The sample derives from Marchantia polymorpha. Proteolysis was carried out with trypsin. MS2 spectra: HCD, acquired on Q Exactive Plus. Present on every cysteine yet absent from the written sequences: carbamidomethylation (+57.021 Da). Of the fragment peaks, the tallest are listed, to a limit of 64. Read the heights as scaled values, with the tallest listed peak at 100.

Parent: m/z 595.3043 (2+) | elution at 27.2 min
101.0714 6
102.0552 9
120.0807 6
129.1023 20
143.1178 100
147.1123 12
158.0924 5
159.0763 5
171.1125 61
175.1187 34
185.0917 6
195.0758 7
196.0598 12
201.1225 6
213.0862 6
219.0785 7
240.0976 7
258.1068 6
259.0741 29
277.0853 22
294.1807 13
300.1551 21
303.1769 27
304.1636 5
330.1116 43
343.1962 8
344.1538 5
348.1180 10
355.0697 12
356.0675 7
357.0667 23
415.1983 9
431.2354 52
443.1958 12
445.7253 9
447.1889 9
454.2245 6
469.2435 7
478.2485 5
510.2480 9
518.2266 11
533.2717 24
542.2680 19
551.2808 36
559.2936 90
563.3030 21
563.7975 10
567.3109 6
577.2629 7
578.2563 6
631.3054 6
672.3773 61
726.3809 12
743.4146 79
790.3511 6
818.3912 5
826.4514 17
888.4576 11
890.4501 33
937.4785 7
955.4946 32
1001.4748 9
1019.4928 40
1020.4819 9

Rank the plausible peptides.
1. AVEM(ox)ALQQQR [almost certain, 99%]

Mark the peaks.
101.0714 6 imm(Q)
102.0552 9 imm(E)
120.0807 6 ?
129.1023 20 ?
143.1178 100 a2
147.1123 12 ?
158.0924 5 y1-NH3
159.0763 5 ?
171.1125 61 b2
175.1187 34 y1
185.0917 6 ?
195.0758 7 ?
196.0598 12 ?
201.1225 6 ?
213.0862 6 ?
219.0785 7 M(ox)A internal
240.0976 7 ?
258.1068 6 ?
259.0741 29 EM(ox)-H2O internal
277.0853 22 EM(ox) internal
294.1807 13 ?
300.1551 21 b3
303.1769 27 y2
304.1636 5 ?
330.1116 43 ?
343.1962 8 ?
344.1538 5 ?
348.1180 10 ?
355.0697 12 ?
356.0675 7 ?
357.0667 23 ?
415.1983 9 ?
431.2354 52 y3
443.1958 12 ?
445.7253 9 y7^2
447.1889 9 b4
454.2245 6 ?
469.2435 7 ?
478.2485 5 y8-CH4SO^2
510.2480 9 y8^2
518.2266 11 b5
533.2717 24 ?
542.2680 19 y4-NH3
551.2808 36 ?
559.2936 90 y4
563.3030 21 p-CH4SO^2
563.7975 10 ?
567.3109 6 b6-CH4SO
577.2629 7 ?
578.2563 6 ?
631.3054 6 b6
672.3773 61 y5
726.3809 12 y6-NH3
743.4146 79 y6
790.3511 6 ?
818.3912 5 ?
826.4514 17 y7-CH4SO
888.4576 11 ?
890.4501 33 y7
937.4785 7 ?
955.4946 32 y8-CH4SO
1001.4748 9 y8-H2O
1019.4928 40 y8
1020.4819 9 ?

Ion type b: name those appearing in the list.
b2, b3, b4, b5 and b6.

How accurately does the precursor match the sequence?
Calculated m/z: 595.3033; error: +1.6 ppm.

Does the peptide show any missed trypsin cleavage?
It has none.

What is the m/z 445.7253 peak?
m/z 445.7253 represents y7^2, namely the last 7 residues (MALQQQR), charge 2+.